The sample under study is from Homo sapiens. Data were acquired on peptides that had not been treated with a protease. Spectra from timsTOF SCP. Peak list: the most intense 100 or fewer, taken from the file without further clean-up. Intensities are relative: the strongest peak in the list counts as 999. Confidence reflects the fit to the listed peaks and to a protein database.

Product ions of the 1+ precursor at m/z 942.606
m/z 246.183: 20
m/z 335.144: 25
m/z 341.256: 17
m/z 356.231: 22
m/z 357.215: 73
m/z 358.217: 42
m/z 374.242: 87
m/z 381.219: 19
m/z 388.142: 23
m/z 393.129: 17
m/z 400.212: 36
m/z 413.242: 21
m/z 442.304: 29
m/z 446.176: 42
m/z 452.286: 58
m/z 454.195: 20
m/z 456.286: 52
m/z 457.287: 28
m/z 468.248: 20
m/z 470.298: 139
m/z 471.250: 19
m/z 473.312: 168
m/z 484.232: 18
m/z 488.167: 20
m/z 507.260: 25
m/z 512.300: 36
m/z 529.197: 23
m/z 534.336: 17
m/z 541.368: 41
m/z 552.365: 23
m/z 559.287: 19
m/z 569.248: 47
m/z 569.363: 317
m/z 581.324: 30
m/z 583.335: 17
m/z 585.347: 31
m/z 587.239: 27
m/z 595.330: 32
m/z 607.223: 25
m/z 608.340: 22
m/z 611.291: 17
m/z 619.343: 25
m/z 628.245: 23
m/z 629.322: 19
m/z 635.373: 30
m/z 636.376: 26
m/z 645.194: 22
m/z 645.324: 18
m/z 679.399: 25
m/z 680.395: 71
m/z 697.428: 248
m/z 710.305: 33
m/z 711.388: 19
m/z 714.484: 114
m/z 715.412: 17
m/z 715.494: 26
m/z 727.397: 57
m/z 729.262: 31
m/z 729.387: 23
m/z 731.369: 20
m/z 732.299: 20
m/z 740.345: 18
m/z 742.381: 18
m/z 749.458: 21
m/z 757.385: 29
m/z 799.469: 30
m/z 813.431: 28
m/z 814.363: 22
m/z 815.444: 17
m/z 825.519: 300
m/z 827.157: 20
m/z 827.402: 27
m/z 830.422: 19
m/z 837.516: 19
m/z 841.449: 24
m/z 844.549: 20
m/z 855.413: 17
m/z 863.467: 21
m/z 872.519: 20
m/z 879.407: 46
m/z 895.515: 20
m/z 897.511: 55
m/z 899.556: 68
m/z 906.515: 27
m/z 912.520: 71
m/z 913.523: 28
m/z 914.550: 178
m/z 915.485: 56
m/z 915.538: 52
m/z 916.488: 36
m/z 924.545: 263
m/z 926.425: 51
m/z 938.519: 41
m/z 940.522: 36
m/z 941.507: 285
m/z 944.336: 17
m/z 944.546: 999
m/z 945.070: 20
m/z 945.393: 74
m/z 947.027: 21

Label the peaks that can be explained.
m/z 246.18: y2
m/z 341.26: int(KIV)
m/z 356.23: y3-H2O
m/z 357.22: b3
m/z 374.24: y3
m/z 442.30: a4
m/z 452.29: b4-H2O
m/z 456.29: y4-NH3
m/z 457.29: y4-NH3+i
m/z 470.30: b4
m/z 473.31: y4
m/z 541.37: a5
m/z 569.36: b5
m/z 680.40: b6-NH3
m/z 697.43: b6
m/z 714.48: y6
m/z 715.49: y6+i
m/z 825.52: b7

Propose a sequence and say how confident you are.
{"LDKIVQKV": "99%"}

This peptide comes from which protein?
F-box only protein 25 (FBXO25, Q8TCJ0), residues 152 to 159.

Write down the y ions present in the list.
y2, y3, y4 and y6.

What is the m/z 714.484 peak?
Ion: y6. m/z: 714.484. Corresponds to the last 6 residues (KIVQKV), charge 1+.